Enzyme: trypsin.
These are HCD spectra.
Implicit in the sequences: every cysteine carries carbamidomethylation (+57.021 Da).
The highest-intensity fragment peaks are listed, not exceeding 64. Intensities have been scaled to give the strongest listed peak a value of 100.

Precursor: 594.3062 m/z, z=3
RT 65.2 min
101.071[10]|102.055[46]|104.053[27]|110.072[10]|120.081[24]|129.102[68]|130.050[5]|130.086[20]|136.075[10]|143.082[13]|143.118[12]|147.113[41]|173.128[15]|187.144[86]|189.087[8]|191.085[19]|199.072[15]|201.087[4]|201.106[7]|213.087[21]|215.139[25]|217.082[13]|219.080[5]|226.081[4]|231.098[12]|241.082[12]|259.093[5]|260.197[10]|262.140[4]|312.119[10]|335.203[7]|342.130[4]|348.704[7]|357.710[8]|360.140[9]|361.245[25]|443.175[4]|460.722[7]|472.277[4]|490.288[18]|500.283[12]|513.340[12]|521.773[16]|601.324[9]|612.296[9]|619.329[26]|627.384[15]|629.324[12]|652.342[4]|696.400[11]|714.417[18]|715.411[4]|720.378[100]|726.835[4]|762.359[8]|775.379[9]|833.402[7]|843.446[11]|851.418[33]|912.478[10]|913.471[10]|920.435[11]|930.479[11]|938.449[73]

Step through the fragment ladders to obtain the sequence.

The precursor ion (m/z 594.3062, charge 3+) has a neutral mass of 1779.897 Da.

y ladder, read from the C-terminal end, beginning with water plus a proton (19.018):
y1 147.113: +128.095 = K
y2 260.197: +113.084 = L/I
y3 361.245: +101.048 = T
y4 490.288: +129.043 = E
y5 619.329: +129.041 = E
y6 720.378: +101.049 = T
y7 851.418: +131.040 = M
y8 938.449: +87.031 = S
Between the last y ion and the whole peptide (MH+): 842.46 = unidentified residues

b series, read from the N-terminus, starting from a proton (1.007):
b2 215.139: +214.132 = a gap (could be L/I + T, in either order)
b? 513.340: +298.201 = unidentified residues
b? 627.384: +114.044 = N
b? 714.417: +87.033 = S

Between the cleavages of b 714.417 and y 938.449, by the precursor mass: 129.05 = E

These singly charged ions give only part of the sequence: <gap 214.132><gap 298.201>NSESMTEETLK. L = Leu or Ile.

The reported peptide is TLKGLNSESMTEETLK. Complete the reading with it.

214.132: TL, 214.132 by calculation
298.201: KGL, 298.200 by calculation
Peptide mass: 1779.892 Da (calculated).

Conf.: 0.99
Assigned peaks:
| m/z | ion |
|---|---|
| 102.055 | E immonium |
| 104.053 | M immonium |
| 129.102 | y1-H2O |
| 130.086 | y1-NH3 |
| 147.113 | y1 |
| 187.144 | a2 |
| 189.087 | internal-SE-CO |
| 191.085 | internal-SM-CO |
| 199.072 | internal-SE-H2O |
| 213.087 | internal-TE-H2O |
| 215.139 | b2 |
| 217.082 | internal-SE |
| 219.080 | internal-SM |
| 231.098 | internal-TE |
| 241.082 | internal-EE-H2O |
| 259.093 | internal-EE |
| 260.197 | y2 |
| 342.130 | internal-TEE-H2O |
| 348.704 | b7-H2O++ |
| 357.710 | b7++ |
| 360.140 | internal-TEE |
| 361.245 | y3 |
| 460.722 | y8-H2O++ |
| 472.277 | y4-H2O |
| 490.288 | y4 |
| 513.340 | b5 |
| 601.324 | y5-H2O |
| 619.329 | y5 |
| 627.384 | b6 |
| 696.400 | b7-H2O |
| 714.417 | b7 |
| 720.378 | y6 |
| 775.379 | y14-NH3++ |
| 833.402 | y7-H2O |
| 851.418 | y7 |
| 912.478 | b9-H2O |
| 913.471 | b9-NH3 |
| 920.435 | y8-H2O |
| 938.449 | y8 |